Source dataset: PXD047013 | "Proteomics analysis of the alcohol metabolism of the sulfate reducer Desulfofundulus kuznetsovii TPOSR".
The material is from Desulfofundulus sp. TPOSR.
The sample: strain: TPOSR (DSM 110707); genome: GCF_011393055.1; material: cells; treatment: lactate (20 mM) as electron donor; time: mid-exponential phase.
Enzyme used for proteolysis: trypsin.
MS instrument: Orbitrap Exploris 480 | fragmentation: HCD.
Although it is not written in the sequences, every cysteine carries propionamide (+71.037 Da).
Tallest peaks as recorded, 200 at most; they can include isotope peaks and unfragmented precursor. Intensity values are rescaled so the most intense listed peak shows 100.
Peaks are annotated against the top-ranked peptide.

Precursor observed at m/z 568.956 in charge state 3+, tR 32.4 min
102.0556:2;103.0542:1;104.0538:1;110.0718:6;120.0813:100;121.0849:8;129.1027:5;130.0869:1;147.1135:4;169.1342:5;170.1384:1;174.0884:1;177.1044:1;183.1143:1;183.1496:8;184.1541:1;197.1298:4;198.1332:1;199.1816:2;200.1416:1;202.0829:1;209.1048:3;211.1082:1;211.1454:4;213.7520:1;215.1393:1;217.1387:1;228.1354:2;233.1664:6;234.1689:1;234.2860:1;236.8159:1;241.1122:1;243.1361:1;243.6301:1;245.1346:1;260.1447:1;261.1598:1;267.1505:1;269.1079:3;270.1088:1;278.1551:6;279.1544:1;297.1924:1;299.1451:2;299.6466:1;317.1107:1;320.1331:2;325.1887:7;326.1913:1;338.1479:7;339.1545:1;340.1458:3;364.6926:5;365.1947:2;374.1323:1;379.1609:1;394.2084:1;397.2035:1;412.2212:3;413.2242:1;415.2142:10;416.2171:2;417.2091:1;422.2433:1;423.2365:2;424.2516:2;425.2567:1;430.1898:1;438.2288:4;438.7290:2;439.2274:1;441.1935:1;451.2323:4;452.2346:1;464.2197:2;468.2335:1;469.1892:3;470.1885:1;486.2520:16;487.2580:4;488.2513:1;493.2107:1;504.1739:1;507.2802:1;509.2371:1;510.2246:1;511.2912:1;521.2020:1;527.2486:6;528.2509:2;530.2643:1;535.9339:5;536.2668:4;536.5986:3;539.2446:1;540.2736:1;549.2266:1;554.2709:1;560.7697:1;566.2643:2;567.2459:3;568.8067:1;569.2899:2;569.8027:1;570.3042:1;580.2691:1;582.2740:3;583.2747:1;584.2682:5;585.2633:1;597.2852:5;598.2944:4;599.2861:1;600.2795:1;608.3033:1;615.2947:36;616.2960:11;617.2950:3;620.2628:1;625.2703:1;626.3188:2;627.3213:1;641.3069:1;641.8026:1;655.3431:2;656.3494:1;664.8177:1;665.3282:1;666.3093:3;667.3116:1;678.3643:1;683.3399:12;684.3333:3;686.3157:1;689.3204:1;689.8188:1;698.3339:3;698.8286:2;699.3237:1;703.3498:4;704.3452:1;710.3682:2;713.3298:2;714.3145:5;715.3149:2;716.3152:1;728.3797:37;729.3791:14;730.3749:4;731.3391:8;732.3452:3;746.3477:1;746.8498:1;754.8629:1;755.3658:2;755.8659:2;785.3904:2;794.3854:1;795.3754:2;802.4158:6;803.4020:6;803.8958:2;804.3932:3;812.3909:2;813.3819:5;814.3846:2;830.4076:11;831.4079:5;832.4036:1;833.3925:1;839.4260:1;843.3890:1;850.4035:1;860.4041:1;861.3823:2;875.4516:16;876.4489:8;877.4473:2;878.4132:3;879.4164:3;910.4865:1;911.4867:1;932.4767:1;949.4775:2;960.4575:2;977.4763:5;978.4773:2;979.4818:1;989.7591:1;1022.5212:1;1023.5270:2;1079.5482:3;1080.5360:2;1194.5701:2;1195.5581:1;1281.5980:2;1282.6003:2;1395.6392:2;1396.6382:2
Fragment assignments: y(1) +K at 147.1135, y(2) +M at 278.1551, y(3) +H at 415.2142, y(4) +A at 486.2520, y(4)^2 at 243.6301, y(5) +E at 615.2947, y(6) +L at 728.3797, y(6)^2 at 364.6926, y(7) +F at 875.4516, y(7)^2 at 438.2288, y(8) +F at 1022.5212, y(9) +G at 1079.5482, y(9)^2 at 540.2736, y(10) +D at 1194.5701, y(11) +S at 1281.5980, y(11)^2 at 641.3069, y(12) +N at 1395.6392, y(12)^2 at 698.3339, y(13)^2 +L at 754.8629, y(14)^2 +P at 803.4020, y(14)^3 at 535.9339, b(2) +VP at 197.1298, b(5) +LNS at 511.2912, b(6) +D at 626.3188, b(7) +G at 683.3399, b(8) +F at 830.4076, b(9) +F at 977.4763, y(1)-H2O at 129.1027, y(1)-NH3 at 130.0869, y(2)-H2O at 260.1447, y(3)-H2O at 397.2035, y(5)-H2O at 597.2852, y(5)-H2O^2 at 299.1451, y(6)-H2O at 710.3682, y(12)-H2O^2 at 689.3204, y(13)-NH3^2 at 746.3477, y(14)-H2O^2 at 794.3854, b(6)-H2O at 608.3033, b(7)-H2O at 665.3282, b(7)-NH3 at 666.3093, b(8)-H2O at 812.3909, b(8)-NH3 at 813.3819, b(9)-NH3 at 960.4575, a(2) at 169.1342, a(7) at 655.3431, a(8) at 802.4158, a(9) at 949.4775, internal NS-CO at 174.0884, internal PL-CO at 183.1496, internal LN-CO at 200.1416, internal NS at 202.0829, internal AH at 209.1048, internal PL at 211.1454, internal LE-CO at 215.1393, internal LN at 228.1354, internal FL-CO at 233.1664, internal HM-CO at 241.1122, internal LE at 243.1361, internal FL at 261.1598, internal HM at 269.1079, internal NSD at 317.1107, internal PLN at 325.1887, internal EAH at 338.1479, internal AHM at 340.1458, internal NSDG at 374.1323, internal PLNS at 412.2212, internal LEAH at 451.2323, internal EAHM at 469.1892, internal PLNSD at 527.2486, internal PLNSDG at 584.2682, Imm-E at 102.0556, Imm-M at 104.0538, Imm-H at 110.0718, Imm-F at 120.0813, Imm-F M+1 at 121.0849, a(2) M+1 at 170.1384, internal PL-CO M+1 at 184.1541, b(2) M+1 at 198.1332, internal FL-CO M+1 at 234.1689, internal HM M+1 at 270.1088, y(5)-H2O^2 M+1 at 299.6466, internal PLN M+1 at 326.1913, internal EAH M+1 at 339.1545, y(6)^2 M+1 at 365.1947, internal PLNS M+1 at 413.2242, y(3) M+1 at 416.2171, y(7)^2 M+1 at 438.7290, y(7)^2 M+2 at 439.2274, internal LEAH M+1 at 452.2346, internal EAHM M+1 at 470.1885, y(4) M+1 at 487.2580, internal PLNSD M+1 at 528.2509, y(14)^3 M+1 at 536.2668, y(14)^3 M+2 at 536.5986, y(5) M+1 at 616.2960, y(5) M+2 at 617.2950, b(6) M+1 at 627.3213, y(11)^2 M+1 at 641.8026, a(7) M+1 at 656.3494, b(7)-NH3 M+1 at 667.3116, y(12)-H2O^2 M+1 at 689.8188, y(6) M+1 at 729.3791, y(13)-NH3^2 M+1 at 746.8498, y(13)^2 M+1 at 755.3658, y(13)^2 M+2 at 755.8659, b(8)-NH3 M+1 at 814.3846, b(8) M+1 at 831.4079, y(7) M+1 at 876.4489, y(7) M+2 at 877.4473, b(9) M+1 at 978.4773, b(9) M+2 at 979.4818, y(11) M+1 at 1282.6003, y(12) M+1 at 1396.6382
Best match: VPLNSDGFFLEAHMK
Match probability: 99%
Chemical formula: C78H117N19O22S | Calculated mass: 1703.8341 Da | Backbone bonds with an ion: 14 of 14 | Observed mass: 1703.846 Da